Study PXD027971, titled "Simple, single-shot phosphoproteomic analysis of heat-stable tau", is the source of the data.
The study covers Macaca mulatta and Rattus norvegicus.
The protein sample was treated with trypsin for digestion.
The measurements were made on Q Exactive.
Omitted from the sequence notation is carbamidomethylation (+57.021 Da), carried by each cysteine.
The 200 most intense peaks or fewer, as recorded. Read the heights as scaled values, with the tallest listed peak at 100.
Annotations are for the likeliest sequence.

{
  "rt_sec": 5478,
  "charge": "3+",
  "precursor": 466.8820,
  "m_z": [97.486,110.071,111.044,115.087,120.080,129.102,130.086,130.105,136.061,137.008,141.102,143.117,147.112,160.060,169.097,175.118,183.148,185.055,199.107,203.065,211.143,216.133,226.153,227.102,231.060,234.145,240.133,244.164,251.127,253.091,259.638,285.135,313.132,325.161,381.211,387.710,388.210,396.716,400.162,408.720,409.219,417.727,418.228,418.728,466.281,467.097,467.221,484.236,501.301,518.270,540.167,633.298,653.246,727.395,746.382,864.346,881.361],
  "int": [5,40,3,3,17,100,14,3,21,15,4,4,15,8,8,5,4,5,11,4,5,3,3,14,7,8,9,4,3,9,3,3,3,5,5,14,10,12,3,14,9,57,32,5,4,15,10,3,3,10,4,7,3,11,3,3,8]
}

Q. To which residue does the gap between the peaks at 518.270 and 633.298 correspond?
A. A gap of 115.028 fits aspartate (D), residue mass 115.027.

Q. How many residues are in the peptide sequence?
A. Length: 12 residues.

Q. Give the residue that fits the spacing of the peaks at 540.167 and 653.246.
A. The match is leucine or isoleucine (L/I): gap 113.079, residue mass 113.084.

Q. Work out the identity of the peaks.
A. 110.071 [imm(H)], 120.080 [imm(F)], 129.102 [y1-H2O], 130.086 [y1-NH3], 130.105 [y1-H2O M+1], 147.112 [y1], 203.065 [a2], 216.133 [y2-H2O], 231.060 [b2], 234.145 [y2], 251.127 [y4-NH3²⁺], 259.638 [y4²⁺], 381.211 [y3], 400.162 [int. DHF], 518.270 [y4], 540.167 [b5], 633.298 [y5], 653.246 [b6], 746.382 [y6], 881.361 [b8]

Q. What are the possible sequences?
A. DDDHGILDHFSK 0.99

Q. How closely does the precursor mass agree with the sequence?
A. theoretical_mz=466.8810; error=+2.2 ppm.

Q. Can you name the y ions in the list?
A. y1, y2, y3, y4, y5 and y6.

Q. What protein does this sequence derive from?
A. PALM2 and AKAP2 fusion (PALM2AKAP2, F7C0F7, Macaca mulatta), residues 918 to 929; it is shared, with other genes numbering 2.

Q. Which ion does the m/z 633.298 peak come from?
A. Ion: y5. m/z: 633.298. Corresponds to the last 5 residues (DHFSK), charge 1+.